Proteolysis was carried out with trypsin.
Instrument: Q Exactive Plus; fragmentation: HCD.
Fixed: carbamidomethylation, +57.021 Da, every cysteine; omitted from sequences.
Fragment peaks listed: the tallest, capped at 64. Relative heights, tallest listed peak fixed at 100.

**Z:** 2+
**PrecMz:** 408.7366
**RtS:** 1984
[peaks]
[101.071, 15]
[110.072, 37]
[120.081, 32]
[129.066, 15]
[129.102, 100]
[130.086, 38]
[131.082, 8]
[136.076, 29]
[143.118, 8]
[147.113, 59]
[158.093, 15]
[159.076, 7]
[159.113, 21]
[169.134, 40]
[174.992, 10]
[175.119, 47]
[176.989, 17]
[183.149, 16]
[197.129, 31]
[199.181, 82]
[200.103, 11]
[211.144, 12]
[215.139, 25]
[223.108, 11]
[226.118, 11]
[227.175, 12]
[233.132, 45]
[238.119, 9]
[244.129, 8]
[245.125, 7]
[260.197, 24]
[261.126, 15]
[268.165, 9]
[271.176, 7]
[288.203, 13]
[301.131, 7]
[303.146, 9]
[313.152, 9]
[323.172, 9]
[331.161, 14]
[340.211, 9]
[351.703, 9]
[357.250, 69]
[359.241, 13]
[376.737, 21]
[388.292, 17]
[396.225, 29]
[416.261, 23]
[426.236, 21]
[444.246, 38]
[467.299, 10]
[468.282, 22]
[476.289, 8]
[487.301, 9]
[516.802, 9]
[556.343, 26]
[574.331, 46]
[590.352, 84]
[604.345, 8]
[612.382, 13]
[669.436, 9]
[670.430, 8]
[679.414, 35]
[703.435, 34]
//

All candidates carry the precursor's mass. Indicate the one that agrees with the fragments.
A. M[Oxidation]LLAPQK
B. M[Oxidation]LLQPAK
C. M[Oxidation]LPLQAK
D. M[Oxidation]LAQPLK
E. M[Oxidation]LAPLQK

D fits best. How many b and y ions does each candidate match? 4 for A, 4 for B, 4 for C, 6 for D and 4 for E.

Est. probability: 99%
Marked peaks: 101.071 = Imm-Q; 129.102 = y1-H2O; 130.086 = y1-NH3; 147.113 = y1; 197.129 = b2-CH4SO; 233.132 = a2; 260.197 = y2; 261.126 = b2; 268.165 = b3-CH4SO; 357.250 = y3; 376.737 = precursor-CH4SO^2; 396.225 = b4-CH4SO; 467.299 = y4-H2O; 468.282 = y4-NH3; 556.343 = y5; 669.436 = y6